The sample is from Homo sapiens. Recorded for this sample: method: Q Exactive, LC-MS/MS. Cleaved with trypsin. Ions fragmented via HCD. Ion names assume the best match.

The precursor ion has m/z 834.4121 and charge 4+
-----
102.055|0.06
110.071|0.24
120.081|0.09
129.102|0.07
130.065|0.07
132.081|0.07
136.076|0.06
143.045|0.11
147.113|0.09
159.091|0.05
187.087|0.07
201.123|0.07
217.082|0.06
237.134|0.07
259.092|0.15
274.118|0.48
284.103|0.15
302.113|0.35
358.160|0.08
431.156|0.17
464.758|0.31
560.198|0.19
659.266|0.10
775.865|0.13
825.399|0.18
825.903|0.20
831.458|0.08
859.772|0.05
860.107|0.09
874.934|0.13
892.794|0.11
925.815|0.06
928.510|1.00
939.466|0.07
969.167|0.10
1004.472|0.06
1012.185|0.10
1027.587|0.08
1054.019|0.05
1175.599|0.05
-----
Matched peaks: 147.113 y(1) +K | 831.458 y(9) | 928.510 y(10) +P | 464.758 y(10)++ | 1027.587 y(11) +V | 859.772 y(24)+++ | 892.794 y(25)+++ +V | 925.815 y(26)+++ +V | 302.113 b(2) +DW | 431.156 b(3) +E | 560.198 b(4) +E | 659.266 b(5) +V | 129.102 y(1)-H2O | 284.103 b(2)-H2O | 274.118 a(2) | 217.082 ES internal | 237.134 VH internal | 259.092 EE internal | 358.160 EEV internal | 102.055 E immonium | 110.071 H immonium | 159.091 W immonium | 860.107 y(24)+++ 13C
Top hit: DWEEVVVESMEQDRIPEVHVPPSSAVSGVK
Estimated probability: 90%
Mods: none | Calculated monoisotopic mass: 3333.6187 Da | Mass error: +0.2 ppm | Intensity explained: 72% | Cleavages seen: 9 of 29 | Protein match: Melanoma inhibitory activity protein 2 (MIA2, Q96PC5) | Protein positions: 195-224 | Taxon: Homo sapiens | Measured neutral mass: 3333.619 Da | Residues whose order the peaks leave open: D1-W2, V7-H19, P22-V29